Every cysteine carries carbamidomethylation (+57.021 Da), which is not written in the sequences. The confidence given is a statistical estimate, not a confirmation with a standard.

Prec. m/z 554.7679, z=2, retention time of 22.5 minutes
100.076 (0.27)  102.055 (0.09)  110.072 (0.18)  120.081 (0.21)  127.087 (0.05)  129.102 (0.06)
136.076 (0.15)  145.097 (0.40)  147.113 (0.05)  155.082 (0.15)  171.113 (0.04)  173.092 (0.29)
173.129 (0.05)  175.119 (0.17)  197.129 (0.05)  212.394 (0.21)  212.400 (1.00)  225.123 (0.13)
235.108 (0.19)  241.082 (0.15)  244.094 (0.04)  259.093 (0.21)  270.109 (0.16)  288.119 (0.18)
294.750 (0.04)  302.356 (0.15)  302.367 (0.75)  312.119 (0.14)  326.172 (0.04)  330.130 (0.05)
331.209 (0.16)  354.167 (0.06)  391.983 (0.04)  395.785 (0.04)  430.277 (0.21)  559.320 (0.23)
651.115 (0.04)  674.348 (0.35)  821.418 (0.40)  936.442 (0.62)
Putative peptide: ATDFDEVGVR
Probability correct: 0.99
Could also be: none close
Modifications: none
Chemical formula: C47H73N13O18
Calculated monoisotopic mass: 1107.5197 Da
Bond coverage: 7 of 9
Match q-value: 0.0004
Termini: one end was not made by the enzyme
Peak annotations: 102.055 [imm E], 120.081 [imm F], 145.097 [a2], 155.082 [b2-H2O], 173.092 [b2], 175.119 [y1], 270.109 [b3-H2O], 288.119 [b3], 331.209 [y3], 430.277 [y4], 559.320 [y5], 674.348 [y6], 821.418 [y7], 936.442 [y8]

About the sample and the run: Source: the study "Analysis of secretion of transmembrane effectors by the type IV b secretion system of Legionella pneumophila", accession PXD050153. The sample comes from Legionella pneumophila. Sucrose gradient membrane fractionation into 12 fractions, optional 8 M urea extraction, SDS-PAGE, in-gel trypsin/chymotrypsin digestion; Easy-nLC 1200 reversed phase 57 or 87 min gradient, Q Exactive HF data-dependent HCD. The enzyme used for digestion was trypsin. Fragmentation: HCD.